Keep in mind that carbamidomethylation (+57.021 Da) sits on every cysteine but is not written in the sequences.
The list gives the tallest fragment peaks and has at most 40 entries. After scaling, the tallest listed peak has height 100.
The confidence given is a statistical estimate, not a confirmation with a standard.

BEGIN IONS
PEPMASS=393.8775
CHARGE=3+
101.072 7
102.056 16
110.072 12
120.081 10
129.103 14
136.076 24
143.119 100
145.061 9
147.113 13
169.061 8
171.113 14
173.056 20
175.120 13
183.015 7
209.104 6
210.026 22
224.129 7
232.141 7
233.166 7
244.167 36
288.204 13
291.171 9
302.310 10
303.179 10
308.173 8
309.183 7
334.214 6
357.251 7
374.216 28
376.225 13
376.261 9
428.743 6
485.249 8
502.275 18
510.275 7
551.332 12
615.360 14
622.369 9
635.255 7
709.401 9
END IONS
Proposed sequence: GIEGNSAGHLPK, probability 99%
Modifications: none; Molecular formula: C50H82N16O17; Precursor mass error: +5.3 ppm; Share of listed intensity explained: 46%; Cleavages seen: 7 of 11; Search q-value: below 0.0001; Organism: Bos taurus; Order not shown by the fragments: G1-I2, E3-N5, G8-H9
Ions assigned:
  143.119 a2
  244.167 y2
  102.056 Imm-E
  129.103 y1-H2O
  171.113 b2
  147.113 y1
  551.332 y5
  110.072 Imm-H
  303.179 y6-NH3++
  622.369 y6
  709.401 y7
  308.173 internal GHL
  357.251 y3

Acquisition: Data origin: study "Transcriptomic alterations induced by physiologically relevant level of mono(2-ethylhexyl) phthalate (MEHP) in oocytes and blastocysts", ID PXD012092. This sample is of Bos taurus origin. The sample: material: in vitro matured oocytes (pool of 200). The protease here was trypsin. Spectra were acquired on Q Exactive.